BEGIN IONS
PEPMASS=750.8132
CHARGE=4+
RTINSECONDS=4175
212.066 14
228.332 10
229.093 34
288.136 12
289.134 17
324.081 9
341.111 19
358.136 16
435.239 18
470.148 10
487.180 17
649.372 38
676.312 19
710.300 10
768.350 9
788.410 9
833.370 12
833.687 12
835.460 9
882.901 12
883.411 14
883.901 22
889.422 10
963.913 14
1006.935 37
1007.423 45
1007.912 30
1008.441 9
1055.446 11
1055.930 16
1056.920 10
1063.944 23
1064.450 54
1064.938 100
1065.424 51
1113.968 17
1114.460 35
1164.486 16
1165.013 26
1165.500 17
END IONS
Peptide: NNEEWTVDSC[Carbamidomethyl]TEC[Carbamidomethyl]HC[Carbamidomethyl]QN[Deamidated]SVTIC[Carbamidomethyl]KK [35%] or NNEEWTVDSC[Carbamidomethyl]TEC[Carbamidomethyl]HC[Carbamidomethyl]Q[Deamidated]NSVTIC[Carbamidomethyl]KK [30%] or NNEEWTVDSC[Carbamidomethyl]TEC[Carbamidomethyl]HC[Carbamidomethyl]QNSVTIC[Carbamidomethyl]KK with an M+1 precursor [20%]
Species: Mus musculus
Peaks accounted for, taking the likeliest candidate:
| m/z | ion |
|---|---|
| 435.24 | y_3 |
| 649.37 | y_5 |
| 835.46 | y_7 |
| 768.35 | y_12^2 |
| 1006.94 | y_16^2 |
| 1064.45 | y_17^2 |
| 1113.97 | y_18^2 |
| 1164.49 | y_19^2 |
| 229.09 | b_2 |
| 358.14 | b_3 |
| 487.18 | b_4 |
| 1055.93 | y_17-17^2 |
| 212.07 | b_2-17 |
| 341.11 | b_3-17 |
| 470.15 | b_4-17 |

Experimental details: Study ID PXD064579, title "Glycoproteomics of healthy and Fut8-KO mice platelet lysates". Sample species: Mus musculus. Platelet lysate proteins reduced, alkylated, trypsin digested, desalted on R3-C18 SPE, glycopeptides enriched by ZIC-HILIC-C8 SPE; nanoLC C18 75 min gradient, Orbitrap Exploris 480 positive mode DDA top10 HCD. Sample conditions: material: platelet lysate; extract: HILIC glycopeptide enrichment of tryptic peptides. Protein digestion was performed with trypsin. Acquired on Orbitrap Exploris 480 with HCD.